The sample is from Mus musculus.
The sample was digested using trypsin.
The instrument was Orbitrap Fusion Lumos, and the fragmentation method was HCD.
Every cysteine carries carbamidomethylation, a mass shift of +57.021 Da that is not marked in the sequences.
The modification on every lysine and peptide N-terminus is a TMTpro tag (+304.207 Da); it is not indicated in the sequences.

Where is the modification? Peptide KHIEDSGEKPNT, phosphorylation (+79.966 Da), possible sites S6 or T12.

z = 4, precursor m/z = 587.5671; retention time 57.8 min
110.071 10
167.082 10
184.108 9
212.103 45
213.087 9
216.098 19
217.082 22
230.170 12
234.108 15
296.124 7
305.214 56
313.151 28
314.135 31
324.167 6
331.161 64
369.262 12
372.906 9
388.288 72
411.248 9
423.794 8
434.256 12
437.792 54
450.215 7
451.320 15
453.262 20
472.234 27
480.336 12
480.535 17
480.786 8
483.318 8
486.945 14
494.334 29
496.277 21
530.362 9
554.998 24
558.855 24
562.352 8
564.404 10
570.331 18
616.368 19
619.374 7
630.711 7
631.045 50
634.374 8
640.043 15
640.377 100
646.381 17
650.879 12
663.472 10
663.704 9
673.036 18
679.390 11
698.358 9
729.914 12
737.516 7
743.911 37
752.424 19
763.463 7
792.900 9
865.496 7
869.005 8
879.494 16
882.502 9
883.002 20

Result: site S6, KHIEDS[Phospho]GEKPNT. Agreement with y2 at 234.108, y3 at 331.161 and b9+++ at 673.036 is found for S6 but not for T12.

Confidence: 0.99
Labelled peaks: 110.071 imm. H | 216.098 y2-H2O | 217.082 y2-NH3 | 234.108 y2 | 305.214 cleaved tag | 313.151 y3-H2O | 314.135 y3-NH3 | 331.161 y3 | 369.262 b1++ | 372.906 b4+++ | 411.248 b5+++ | 437.792 b2++ | 494.334 b3++ | 558.855 b4++ | 616.368 b5++ | 619.374 internal GEK | 650.879 b6-H3PO4++ | 673.036 b9+++ | 679.390 b7-H3PO4++ | 737.516 b1 | 743.911 b8-H3PO4++ | 763.463 y4 | 792.900 b8++